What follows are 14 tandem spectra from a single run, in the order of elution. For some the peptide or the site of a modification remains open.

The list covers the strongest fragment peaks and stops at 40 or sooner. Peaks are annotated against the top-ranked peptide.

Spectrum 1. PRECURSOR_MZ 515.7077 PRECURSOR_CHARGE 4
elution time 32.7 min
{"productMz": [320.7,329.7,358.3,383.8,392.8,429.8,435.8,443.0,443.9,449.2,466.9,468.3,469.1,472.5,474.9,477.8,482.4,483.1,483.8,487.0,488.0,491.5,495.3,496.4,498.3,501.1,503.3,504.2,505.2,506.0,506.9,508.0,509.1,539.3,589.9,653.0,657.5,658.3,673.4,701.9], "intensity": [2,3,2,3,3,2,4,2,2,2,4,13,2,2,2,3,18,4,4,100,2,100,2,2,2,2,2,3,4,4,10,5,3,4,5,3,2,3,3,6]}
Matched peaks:
392.8,b8-H3PO4^2
468.3,y13^3
474.9,y9^2
491.5,p-H3PO4^4
539.3,y10^2
589.9,y11^2
658.3,b6
673.4,y12^2
701.9,y13^2
Best match: GRAEDEGS(+79.97)TEEGGKADEDK
Confidence: likely, 80%
Next best: GRAEDEGST(+79.97)EEGGKADEDK, unlikely, 10%

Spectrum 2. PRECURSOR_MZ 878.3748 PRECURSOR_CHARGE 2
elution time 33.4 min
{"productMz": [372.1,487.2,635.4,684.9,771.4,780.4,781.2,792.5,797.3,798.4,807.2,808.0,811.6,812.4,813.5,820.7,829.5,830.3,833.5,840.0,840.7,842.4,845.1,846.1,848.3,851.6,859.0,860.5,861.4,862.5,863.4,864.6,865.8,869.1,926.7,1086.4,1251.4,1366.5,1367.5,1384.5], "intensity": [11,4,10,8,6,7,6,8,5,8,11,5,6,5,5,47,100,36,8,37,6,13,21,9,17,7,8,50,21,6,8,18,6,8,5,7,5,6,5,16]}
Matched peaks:
372.1,y4
487.2,y5
635.4,y13-H3PO4^2 or b12^2
792.5,y15^2
797.3,y8-H2O
798.4,y8-NH3
829.5,p-H3PO4^2
869.1,p-H2O^2
1086.4,y11
1251.4,b12-H2O
1366.5,b13-H2O
1384.5,b13 or y14-H3PO4
Best match: ATTDNS(+79.97)PSSKAEDGPAK
Confidence: likely, 70%
Next best: ATTDNSPS(+79.97)SKAEDGPAK, unlikely, 5%; ATTDNSPSS(+79.97)KAEDGPAK, unlikely, 5%

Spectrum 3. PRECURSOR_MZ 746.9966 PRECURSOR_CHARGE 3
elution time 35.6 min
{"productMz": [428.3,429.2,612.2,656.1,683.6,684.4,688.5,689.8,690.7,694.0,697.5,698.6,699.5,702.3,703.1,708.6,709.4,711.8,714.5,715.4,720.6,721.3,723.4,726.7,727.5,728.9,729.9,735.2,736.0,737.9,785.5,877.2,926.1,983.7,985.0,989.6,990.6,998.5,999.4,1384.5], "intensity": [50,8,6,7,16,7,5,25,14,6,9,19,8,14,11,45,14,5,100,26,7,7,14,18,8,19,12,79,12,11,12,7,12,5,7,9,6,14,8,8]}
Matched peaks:
428.3,y8^2
656.1,y18^3
689.8,y19^3
698.6,b20^3
714.5,p-H3PO4^3
723.4,y20^3
785.5,y15^2
877.2,y17-H3PO4^2
926.1,y17^2
983.7,y18^2
985.0,y19-H3PO4^2
989.6,b19-H2O^2
998.5,b19^2
1384.5,b13
Best match: ATTDNS(+79.97)PSSKAEDGPAKEEPK
Confidence: likely, 80%

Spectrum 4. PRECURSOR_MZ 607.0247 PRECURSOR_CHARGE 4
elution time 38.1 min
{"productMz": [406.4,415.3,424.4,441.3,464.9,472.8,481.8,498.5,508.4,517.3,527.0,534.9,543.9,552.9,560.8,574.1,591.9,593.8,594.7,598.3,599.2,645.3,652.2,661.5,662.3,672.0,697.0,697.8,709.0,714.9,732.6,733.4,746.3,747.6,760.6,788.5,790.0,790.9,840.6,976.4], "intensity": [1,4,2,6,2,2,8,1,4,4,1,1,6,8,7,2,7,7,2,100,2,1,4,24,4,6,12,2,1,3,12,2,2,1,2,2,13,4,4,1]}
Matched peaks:
517.3,b11^2
552.9,b12^2
661.5,y12^2
697.0,y13^2
732.6,y14^2
788.5,y7
790.0,y15^2
840.6,y16^2
Best match: KEGDGSATTDAAPATS(+79.97)PKAEEPSK
Confidence: likely, 75%
Next best: KEGDGSATTDAAPATSPKAEEPS(+79.97)K, unlikely, 10%; KEGDGSATTDAAPAT(+79.97)SPKAEEPSK, unlikely, 5%

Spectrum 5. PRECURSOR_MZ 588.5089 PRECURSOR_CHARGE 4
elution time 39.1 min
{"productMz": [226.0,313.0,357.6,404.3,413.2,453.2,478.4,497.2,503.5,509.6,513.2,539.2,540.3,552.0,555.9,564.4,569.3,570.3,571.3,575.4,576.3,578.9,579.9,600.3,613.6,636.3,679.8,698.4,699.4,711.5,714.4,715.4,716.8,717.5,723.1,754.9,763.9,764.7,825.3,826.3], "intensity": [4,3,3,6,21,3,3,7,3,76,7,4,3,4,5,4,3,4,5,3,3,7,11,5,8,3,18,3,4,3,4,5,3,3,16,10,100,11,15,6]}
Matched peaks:
313.0,b4
413.2,b9^2
497.2,b11^2
509.6,y14^3
513.2,b6
569.3,b13^2
600.3,b7
613.6,y17^3
636.3,y11^2
679.8,y12^2
723.1,y21^3
754.9,y14-H2O^2
763.9,y14^2
825.3,b9
826.3,b9 13C
Best match: LAAGAESPQPASGNS(+79.97)PSEDDRSK
Confidence: possible, 55%
Next best: LAAGAESPQPASGNSPSEDDRS(+79.97)K, unlikely, 25%; LAAGAESPQPASGNSPS(+79.97)EDDRSK, unlikely, 10%

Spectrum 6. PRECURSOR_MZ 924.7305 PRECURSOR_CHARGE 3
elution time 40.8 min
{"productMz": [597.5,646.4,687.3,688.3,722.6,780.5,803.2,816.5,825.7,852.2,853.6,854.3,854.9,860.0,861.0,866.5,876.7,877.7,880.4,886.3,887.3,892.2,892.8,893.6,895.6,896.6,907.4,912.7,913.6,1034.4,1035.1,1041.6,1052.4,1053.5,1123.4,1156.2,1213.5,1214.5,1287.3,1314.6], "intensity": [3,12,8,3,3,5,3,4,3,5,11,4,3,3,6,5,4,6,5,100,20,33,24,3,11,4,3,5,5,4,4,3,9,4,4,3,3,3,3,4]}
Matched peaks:
646.4,y12^2
687.3,y6
688.3,y6 13C
780.5,y14^2
861.0,b17^2
866.5,y16^2
892.2,p-H3PO4^3
895.6,b18-H3PO4^2
1041.6,b10
1052.4,y9
1053.5,y9 13C
1123.4,y10
1213.5,b12
1214.5,b12 13C
1314.6,b13
Best match: AKPAAQSEEETATS(+79.97)PAAS(+79.97)PTPQSAER
Confidence: possible, 50%
Next best: AKPAAQSEEETATS(+79.97)PAASPT(+79.97)PQSAER, unlikely, 30%

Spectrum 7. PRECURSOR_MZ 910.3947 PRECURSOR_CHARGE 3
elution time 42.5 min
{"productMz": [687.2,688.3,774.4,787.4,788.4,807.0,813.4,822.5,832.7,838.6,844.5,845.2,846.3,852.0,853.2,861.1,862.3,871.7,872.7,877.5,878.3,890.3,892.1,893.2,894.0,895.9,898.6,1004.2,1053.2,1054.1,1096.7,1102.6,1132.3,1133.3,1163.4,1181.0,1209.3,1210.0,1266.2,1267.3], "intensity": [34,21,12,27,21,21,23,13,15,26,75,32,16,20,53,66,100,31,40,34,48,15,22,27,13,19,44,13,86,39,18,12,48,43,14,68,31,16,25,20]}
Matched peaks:
787.4,y22^3
813.4,b17^2
853.2,y15^2
1004.2,y19-H3PO4^2 or y18^2
1053.2,y19^2
1096.7,y20^2
1102.6,b22^2
1132.3,y21^2
1209.3,y23^2
1266.2,y24^2
Best match: VVNGPASPSESTSEEPGSQPEHS(+79.97)PSR
Confidence: possible, 60%
Next best: VVNGPASPSESTSEEPGSQPEHSPS(+79.97)R, unlikely, 20%

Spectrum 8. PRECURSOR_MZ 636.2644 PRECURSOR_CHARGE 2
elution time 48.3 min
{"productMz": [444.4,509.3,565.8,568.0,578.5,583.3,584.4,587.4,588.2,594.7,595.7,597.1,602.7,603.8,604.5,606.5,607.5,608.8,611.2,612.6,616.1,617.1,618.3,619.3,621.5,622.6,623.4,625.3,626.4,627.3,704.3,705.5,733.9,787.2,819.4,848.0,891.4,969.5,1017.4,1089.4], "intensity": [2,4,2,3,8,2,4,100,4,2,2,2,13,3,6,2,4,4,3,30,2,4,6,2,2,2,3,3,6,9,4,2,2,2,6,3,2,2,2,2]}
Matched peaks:
509.3,y9^2
568.0,b5
587.4,p-H3PO4^2
617.1,y5
627.3,p-H2O^2
704.3,y6
705.5,y6 13C
1017.4,y9
Best match: SS(+79.97)PSESPLMEK
Confidence: possible, 55%
Next best: S(+79.97)SPSESPLMEK, unlikely, 35%

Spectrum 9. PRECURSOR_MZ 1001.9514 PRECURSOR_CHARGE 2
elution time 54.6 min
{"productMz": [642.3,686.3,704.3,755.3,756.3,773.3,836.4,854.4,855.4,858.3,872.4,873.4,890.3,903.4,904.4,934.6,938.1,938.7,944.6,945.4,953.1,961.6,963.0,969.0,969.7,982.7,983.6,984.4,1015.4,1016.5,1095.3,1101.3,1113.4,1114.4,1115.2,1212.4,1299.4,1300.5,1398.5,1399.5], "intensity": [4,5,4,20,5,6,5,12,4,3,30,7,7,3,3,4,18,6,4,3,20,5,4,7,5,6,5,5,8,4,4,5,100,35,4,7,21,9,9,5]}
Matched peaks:
686.3,b7-H2O
704.3,b7
773.3,b8-H2O
858.3,y8
872.4,b9-H2O
873.4,b9-H2O 13C
890.3,b9
953.1,p-H3PO4^2
1015.4,y11-H3PO4
1016.5,y11-H3PO4 13C
1095.3,y11-H2O
1113.4,y11
1114.4,y11 13C
1212.4,y12
1299.4,y13
1398.5,y14
1399.5,y14 13C
Best match: TSSESIVSVPASSTSGS(+79.97)PSR
Confidence: possible, 50%
Next best: TSSESIVSVPASSTS(+79.97)GSPSR, unlikely, 10%; TSSESIVSVPASSTSGSPS(+79.97)R, unlikely, 10%; TSSESIVSVPASS(+79.97)TSGSPSR, unlikely, 10%

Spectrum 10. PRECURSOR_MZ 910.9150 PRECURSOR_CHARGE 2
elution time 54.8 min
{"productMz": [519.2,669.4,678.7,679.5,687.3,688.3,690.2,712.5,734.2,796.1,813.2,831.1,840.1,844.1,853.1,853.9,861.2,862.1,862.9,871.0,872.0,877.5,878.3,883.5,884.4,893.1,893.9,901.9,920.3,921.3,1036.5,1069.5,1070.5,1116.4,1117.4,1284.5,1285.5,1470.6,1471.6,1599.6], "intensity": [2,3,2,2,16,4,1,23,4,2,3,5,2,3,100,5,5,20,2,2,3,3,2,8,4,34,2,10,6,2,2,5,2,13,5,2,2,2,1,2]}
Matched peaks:
519.2,y4
669.4,y6-H2O
687.3,y6
688.3,y6 13C
712.5,y13^2
734.2,b6-H2O
862.1,p-H3PO4^2
883.5,y8
884.4,y8 13C
901.9,p-H2O^2
920.3,b8-H2O
1036.5,b10-H3PO4
1069.5,y10
1070.5,y10 13C
1116.4,b10-H2O
1284.5,b12-H2O
1470.6,b13-H2O
1599.6,b14-H2O
Best match: ETS(+79.97)PTRGEPVPAWEGK
Confidence: probable, 85%
Elemental formula: C76H118N21O29P
Calculated mass: 1819.8142 Da

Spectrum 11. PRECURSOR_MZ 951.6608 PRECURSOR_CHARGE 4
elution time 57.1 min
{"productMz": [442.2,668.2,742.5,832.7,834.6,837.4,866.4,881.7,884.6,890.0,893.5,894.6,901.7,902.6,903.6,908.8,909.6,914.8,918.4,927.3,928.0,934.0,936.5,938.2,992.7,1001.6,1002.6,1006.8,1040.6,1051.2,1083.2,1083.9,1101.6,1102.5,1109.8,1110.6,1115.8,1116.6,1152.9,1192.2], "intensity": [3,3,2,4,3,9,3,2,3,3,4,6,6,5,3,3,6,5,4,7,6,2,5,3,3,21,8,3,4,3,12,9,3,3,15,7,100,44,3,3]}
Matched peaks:
442.2,b4-H2O
1001.6,y19^2
1051.2,y20^2
1083.2,y30^3 or y31-H3PO4^3
1109.8,y31-H2O^3 or y31-NH3^3
1115.8,y31^3
Best match: ETTQPETC(+57.02)DGHGC(+57.02)ETVSPSNSATPVSLGVQS(+79.97)PEHK
Confidence: unlikely, 25%
Next best: ETTQPETC(+57.02)DGHGC(+57.02)ETVSPSNSAT(+79.97)PVSLGVQSPEHK, unlikely, 20%; ETTQPETC(+57.02)DGHGC(+57.02)ETVS(+79.97)PSNSATPVSLGVQSPEHK, unlikely, 15%; ETTQPETC(+57.02)DGHGC(+57.02)ETVSPSNSATPVS(+79.97)LGVQSPEHK, unlikely, 10%

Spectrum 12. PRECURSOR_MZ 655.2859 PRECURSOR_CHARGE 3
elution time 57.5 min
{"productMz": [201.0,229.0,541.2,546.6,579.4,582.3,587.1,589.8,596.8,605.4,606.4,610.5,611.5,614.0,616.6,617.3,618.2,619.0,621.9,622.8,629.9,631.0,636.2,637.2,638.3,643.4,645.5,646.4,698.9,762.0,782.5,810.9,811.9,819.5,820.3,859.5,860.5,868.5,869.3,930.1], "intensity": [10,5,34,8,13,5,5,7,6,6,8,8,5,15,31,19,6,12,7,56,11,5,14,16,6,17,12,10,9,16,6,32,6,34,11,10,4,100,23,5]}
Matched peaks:
201.0,a2 or b4^2
229.0,b2
541.2,y15^3
579.4,y16^3
582.3,y6
617.3,y12^2 or y17^3
622.8,p-H3PO4^3
698.9,y13^2
762.0,y15-H3PO4^2
782.5,y14^2
810.9,y15^2
819.5,y16-H3PO4^2
859.5,y16-H2O^2 or y9-H2O
868.5,y16^2
Best match: DLDGS(+79.97)YDQLTGHPPGPSK
Confidence: probable, 85%
Elemental formula: C81H123N22O33P
Calculated mass: 1962.8361 Da

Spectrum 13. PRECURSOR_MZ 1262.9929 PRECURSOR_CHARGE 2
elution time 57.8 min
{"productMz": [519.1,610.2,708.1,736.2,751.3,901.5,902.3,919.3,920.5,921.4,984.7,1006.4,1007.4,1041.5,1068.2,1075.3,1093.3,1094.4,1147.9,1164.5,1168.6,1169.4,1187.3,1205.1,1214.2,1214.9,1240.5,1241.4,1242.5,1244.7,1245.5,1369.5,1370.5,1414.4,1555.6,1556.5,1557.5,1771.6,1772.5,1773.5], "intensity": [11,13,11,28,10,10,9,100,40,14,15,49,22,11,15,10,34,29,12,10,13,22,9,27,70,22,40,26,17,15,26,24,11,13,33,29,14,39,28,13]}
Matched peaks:
519.1,y5-NH3
736.2,b6-H2O
751.3,y7
919.3,y9
920.5,y9 13C
1006.4,y10
1007.4,y10 13C
1068.2,y20^2
1093.3,y11
1094.4,y11 13C
1147.9,y21^2
1187.3,b11-H3PO4
1214.2,p-H3PO4^2
1240.5,y12
1241.4,y12 13C
1369.5,y13
1370.5,y13 13C
1414.4,b12-H2O
1555.6,y15
1556.5,y15 13C
1771.6,y17
1772.5,y17 13C
Best match: ETC(+57.02)S(+79.97)PVSEGEEFSSPATNTC(+57.02)GAK
Confidence: probable, 95%
Elemental formula: C98H154N27O45PS2
Calculated mass: 2523.9771 Da

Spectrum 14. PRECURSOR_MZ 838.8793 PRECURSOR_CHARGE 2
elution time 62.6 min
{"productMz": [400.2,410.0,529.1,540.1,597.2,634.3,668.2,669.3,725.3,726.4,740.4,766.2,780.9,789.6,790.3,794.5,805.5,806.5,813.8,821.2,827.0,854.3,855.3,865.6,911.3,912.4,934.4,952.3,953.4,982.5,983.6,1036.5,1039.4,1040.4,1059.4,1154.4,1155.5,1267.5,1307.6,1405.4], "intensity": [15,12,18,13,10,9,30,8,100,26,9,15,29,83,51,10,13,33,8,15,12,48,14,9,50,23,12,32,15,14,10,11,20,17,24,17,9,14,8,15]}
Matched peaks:
540.1,b5
668.2,b6
669.3,b6 13C
725.3,b7
726.4,b7 13C
789.6,p-H3PO4^2
806.5,y7-NH3
854.3,b8
855.3,b8 13C
952.3,y8
953.4,y8 13C
1039.4,a10
1267.5,b13-H3PO4
Best match: GES(+79.97)GEQGERGLKGHR
Confidence: probable, 90%
Elemental formula: C63H106N25O27P
Calculated mass: 1675.7428 Da
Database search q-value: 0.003

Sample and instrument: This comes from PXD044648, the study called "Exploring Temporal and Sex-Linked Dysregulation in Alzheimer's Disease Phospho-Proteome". The origin of the sample is Mus musculus. The sample: material: hippocampus; time: 9 months of age; extract: TiO2-enriched phosphopeptides. Protease: trypsin. Acquisition details: instrument LTQ Orbitrap Elite, fragmentation CID. Fragment tolerance: 0.5 m/z.